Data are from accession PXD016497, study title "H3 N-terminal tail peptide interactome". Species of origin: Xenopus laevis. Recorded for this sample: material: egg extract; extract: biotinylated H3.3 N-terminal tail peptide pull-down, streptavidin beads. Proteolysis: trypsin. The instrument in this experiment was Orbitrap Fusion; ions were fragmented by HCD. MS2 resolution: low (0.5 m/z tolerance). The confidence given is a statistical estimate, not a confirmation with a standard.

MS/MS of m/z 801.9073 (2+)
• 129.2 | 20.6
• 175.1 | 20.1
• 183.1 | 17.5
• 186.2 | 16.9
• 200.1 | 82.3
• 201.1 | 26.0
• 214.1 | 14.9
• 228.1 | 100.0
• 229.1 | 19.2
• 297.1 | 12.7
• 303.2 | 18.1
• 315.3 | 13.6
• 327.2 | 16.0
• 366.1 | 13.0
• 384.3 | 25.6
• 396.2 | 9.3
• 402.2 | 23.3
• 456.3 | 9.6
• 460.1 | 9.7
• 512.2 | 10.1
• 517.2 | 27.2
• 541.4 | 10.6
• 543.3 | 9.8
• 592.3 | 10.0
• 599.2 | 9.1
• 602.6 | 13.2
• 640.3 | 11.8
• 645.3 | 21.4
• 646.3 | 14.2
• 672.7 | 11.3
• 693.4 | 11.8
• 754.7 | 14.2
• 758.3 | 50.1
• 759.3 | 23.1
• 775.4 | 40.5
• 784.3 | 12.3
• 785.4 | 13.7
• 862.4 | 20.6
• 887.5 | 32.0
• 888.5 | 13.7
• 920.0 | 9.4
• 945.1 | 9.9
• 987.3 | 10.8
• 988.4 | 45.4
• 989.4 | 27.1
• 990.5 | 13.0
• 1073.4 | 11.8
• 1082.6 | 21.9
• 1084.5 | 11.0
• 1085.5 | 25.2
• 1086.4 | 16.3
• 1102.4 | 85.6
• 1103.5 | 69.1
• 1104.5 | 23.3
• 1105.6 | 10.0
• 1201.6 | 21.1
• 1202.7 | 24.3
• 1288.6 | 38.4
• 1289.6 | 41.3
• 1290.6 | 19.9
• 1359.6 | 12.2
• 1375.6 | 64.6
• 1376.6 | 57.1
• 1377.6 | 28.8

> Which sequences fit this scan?
  NLSSVNTELQDVQR	99%

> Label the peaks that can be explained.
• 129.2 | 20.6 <?>
• 175.1 | 20.1 <y1>
• 183.1 | 17.5 <?>
• 186.2 | 16.9 <?>
• 200.1 | 82.3 <a2>
• 201.1 | 26.0 <?>
• 214.1 | 14.9 <?>
• 228.1 | 100.0 <b2>
• 229.1 | 19.2 <?>
• 297.1 | 12.7 <b3-H2O>
• 303.2 | 18.1 <y2>
• 315.3 | 13.6 <?>
• 327.2 | 16.0 <?>
• 366.1 | 13.0 <?>
• 384.3 | 25.6 <y3-H2O or b4-H2O>
• 396.2 | 9.3 <?>
• 402.2 | 23.3 <y3 or b4>
• 456.3 | 9.6 <?>
• 460.1 | 9.7 <?>
• 512.2 | 10.1 <?>
• 517.2 | 27.2 <y4>
• 541.4 | 10.6 <?>
• 543.3 | 9.8 <?>
• 592.3 | 10.0 <?>
• 599.2 | 9.1 <?>
• 602.6 | 13.2 <?>
• 640.3 | 11.8 <?>
• 645.3 | 21.4 <y5>
• 646.3 | 14.2 <?>
• 672.7 | 11.3 <?>
• 693.4 | 11.8 <?>
• 754.7 | 14.2 <?>
• 758.3 | 50.1 <y6>
• 759.3 | 23.1 <y6 isotope>
• 775.4 | 40.5 <?>
• 784.3 | 12.3 <?>
• 785.4 | 13.7 <?>
• 862.4 | 20.6 <?>
• 887.5 | 32.0 <y7>
• 888.5 | 13.7 <y7 isotope>
• 920.0 | 9.4 <?>
• 945.1 | 9.9 <?>
• 987.3 | 10.8 <?>
• 988.4 | 45.4 <y8>
• 989.4 | 27.1 <y8 isotope>
• 990.5 | 13.0 <?>
• 1073.4 | 11.8 <?>
• 1082.6 | 21.9 <?>
• 1084.5 | 11.0 <y9-H2O>
• 1085.5 | 25.2 <y9-NH3>
• 1086.4 | 16.3 <y9-NH3 isotope>
• 1102.4 | 85.6 <y9>
• 1103.5 | 69.1 <y9 isotope>
• 1104.5 | 23.3 <?>
• 1105.6 | 10.0 <?>
• 1201.6 | 21.1 <y10 or b11>
• 1202.7 | 24.3 <?>
• 1288.6 | 38.4 <y11>
• 1289.6 | 41.3 <?>
• 1290.6 | 19.9 <?>
• 1359.6 | 12.2 <?>
• 1375.6 | 64.6 <y12>
• 1376.6 | 57.1 <y12 isotope>
• 1377.6 | 28.8 <?>

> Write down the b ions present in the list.
b2.

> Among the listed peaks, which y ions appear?
y1, y2, y4, y5, y6, y7, y8, y9, y11 and y12.

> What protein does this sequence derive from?
Uncharacterized protein (XELAEV_18023586mg, A0A974D6B6), residues 140 to 153 (shared; other genes: 3).